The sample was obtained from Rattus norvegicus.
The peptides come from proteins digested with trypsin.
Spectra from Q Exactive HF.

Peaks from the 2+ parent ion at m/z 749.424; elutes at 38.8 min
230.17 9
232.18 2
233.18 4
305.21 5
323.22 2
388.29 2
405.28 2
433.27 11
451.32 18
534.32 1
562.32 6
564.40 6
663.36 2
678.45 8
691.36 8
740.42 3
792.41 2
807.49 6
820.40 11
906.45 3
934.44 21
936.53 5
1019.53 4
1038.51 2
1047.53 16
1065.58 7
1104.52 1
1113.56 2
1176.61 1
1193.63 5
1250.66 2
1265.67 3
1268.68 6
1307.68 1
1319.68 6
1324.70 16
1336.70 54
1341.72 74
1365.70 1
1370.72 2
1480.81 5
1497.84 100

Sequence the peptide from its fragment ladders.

In neutral form, the 2+ precursor at m/z 749.424 has a mass of 1496.833 Da.

y-ion ladder, read starting at the C-terminus, from H2O plus a proton (19.018):
y1 451.32: +432.30 = K(+304.21)
y2 564.40: +113.08 = L/I
y3 678.45: +114.05 = N
y4 807.49: +129.04 = E
y5 936.53: +129.04 = E
y6 1065.58: +129.05 = E
Remaining mass between the last y ion and MH+: 432.26 = Q with the terminal +304.21

Here is the b series, read from the N-terminus and starting from a proton (1.007):
b1 433.27: +432.26 = Q with the terminal +304.21
b2 562.32: +129.05 = E
b3 691.36: +129.04 = E
b4 820.40: +129.04 = E
b5 934.44: +114.04 = N
b6 1047.53: +113.09 = L/I
Whole peptide (MH+, less water) minus the last b ion: 432.30 = K(+304.21)

The peptide that matches is (tmtpro)-QEEENIK(tmtpro), with a calculated mass of 1496.833 Da. Caveat: nothing in these steps tells L from I.

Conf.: very strong, 99%
Peak identities:
- y1, 451.32
- y2, 564.40
- y3, 678.45
- y4, 807.49
- y5, 936.53
- y6, 1065.58
- b1, 433.27
- b2, 562.32
- b3, 691.36
- b4, 820.40
- b5, 934.44
- b6, 1047.53
- a1, 405.28
- a2, 534.32
- a3, 663.36
- a4, 792.41
- a5, 906.45
- a6, 1019.53
- parent-H2O 2+, 740.42
- parent, 1497.84
- intact tag, 305.21